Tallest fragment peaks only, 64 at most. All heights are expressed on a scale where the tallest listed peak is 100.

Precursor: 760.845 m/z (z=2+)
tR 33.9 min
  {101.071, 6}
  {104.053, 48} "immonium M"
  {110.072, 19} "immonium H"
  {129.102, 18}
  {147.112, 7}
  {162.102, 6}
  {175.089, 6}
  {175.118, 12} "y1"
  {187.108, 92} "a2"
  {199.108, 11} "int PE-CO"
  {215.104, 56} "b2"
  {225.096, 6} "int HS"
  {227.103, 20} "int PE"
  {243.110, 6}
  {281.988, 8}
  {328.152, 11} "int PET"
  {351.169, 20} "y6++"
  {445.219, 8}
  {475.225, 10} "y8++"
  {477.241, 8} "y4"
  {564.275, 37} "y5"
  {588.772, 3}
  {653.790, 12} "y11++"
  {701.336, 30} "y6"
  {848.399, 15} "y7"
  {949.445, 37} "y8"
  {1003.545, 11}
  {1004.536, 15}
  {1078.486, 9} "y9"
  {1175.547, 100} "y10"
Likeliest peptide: DVMPETFHSSNTR - 99%
Mods: none | Molecular formula: C63H97N19O23S | Calculated monoisotopic mass: 1519.6725 Da | Intensity explained: 86% | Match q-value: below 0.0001 | Order taken from the database: D1-V2, S10-T12

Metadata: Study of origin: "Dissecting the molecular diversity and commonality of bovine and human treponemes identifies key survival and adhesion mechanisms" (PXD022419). Recorded for this sample: material: cell pellet. Cleavage enzyme: trypsin. The experiment used Q Exactive as its mass spectrometer.